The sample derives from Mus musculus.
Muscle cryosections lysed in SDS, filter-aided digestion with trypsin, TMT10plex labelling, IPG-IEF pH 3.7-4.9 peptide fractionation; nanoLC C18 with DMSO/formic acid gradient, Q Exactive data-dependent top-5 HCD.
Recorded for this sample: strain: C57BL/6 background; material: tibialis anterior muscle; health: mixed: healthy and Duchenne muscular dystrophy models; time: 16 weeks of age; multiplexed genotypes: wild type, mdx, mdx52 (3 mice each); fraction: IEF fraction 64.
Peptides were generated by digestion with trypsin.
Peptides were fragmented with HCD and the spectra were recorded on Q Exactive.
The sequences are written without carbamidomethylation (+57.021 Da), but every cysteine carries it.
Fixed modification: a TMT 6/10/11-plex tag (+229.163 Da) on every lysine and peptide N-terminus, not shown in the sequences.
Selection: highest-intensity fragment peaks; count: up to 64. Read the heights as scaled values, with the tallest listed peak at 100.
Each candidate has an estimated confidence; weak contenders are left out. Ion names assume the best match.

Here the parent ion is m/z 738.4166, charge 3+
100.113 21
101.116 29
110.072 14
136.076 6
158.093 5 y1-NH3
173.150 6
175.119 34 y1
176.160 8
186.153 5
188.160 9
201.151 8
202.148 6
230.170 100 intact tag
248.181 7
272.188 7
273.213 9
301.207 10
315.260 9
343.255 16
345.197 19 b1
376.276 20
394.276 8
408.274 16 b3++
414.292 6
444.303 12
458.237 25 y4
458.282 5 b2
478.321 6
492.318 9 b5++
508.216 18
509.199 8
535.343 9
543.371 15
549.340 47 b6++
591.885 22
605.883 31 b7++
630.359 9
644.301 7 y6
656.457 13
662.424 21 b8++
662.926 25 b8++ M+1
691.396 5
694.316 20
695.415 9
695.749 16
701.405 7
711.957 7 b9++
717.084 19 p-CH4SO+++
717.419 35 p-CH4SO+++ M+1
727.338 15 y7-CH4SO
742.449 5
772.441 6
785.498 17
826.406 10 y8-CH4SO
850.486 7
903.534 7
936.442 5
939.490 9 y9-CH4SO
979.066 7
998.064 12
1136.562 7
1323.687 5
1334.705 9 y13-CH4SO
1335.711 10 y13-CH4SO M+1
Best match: DLKPANILVM[+15.9949]GEGPER
Reliability: secure
Alternative assignments: none found
Molecular formula: C91[13C]8H167N23[15N]2O29S
Stretches of unproven order: P4-A5, G11-E12, G13-E15